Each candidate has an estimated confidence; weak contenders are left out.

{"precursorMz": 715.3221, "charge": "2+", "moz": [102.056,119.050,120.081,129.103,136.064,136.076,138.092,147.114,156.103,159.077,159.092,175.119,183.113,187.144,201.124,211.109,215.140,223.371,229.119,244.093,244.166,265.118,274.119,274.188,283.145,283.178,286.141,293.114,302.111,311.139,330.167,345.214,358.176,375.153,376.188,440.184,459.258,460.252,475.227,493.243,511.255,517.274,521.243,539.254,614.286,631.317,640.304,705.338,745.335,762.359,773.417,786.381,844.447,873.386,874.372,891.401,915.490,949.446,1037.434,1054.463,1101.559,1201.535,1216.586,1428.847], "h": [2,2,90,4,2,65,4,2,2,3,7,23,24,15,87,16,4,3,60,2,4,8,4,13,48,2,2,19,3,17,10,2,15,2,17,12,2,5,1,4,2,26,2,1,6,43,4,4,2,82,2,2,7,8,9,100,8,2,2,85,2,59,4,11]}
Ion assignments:
y1 +R: 175.12
y2 +V: 274.19
y3 +E[+57.0215]: 460.25
y4 +G: 517.27
y5 +N: 631.32
y6 +M: 762.36
y7 +E: 891.40
y8 +Y: 1054.46
y9 +F: 1201.54
b2 +EV: 229.12
b3 +F: 376.19
b4 +Y: 539.25
y5-NH3: 614.29
y6-NH3: 745.34
y7-H2O: 873.39
y7-NH3: 874.37
y8-NH3: 1037.43
b2-H2O: 211.11
b3-H2O: 358.18
b4-H2O: 521.24
a1: 102.06
a2: 201.12
a4: 511.26
int GE[+57.0215]: 244.09
int YE-CO: 265.12
int FY-CO: 283.15
int E[+57.0215]V: 286.14
int YE: 293.11
int FY: 311.14
int FYE: 440.18
imm. F: 120.08
imm. Y: 136.08
Candidate: EVFYEMNGE[+57.0215]VR (prob. 90%)
Modifications: carbamidomethylation on E9; Chemical formula: C62H92N16O21S; Precursor neutral mass: 1428.630 Da

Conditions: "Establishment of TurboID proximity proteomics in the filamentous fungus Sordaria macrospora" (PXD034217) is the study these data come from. The specimen is from Sordaria macrospora. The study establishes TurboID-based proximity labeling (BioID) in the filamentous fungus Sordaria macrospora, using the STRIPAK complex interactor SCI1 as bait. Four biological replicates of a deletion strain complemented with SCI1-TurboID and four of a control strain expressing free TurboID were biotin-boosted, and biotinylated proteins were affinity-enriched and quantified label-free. Proteins were subjected to digestion with trypsin. Data were collected on Q Exactive HF. Fragment m/z values are singly charged equivalents where a charge could be assigned, and as recorded otherwise.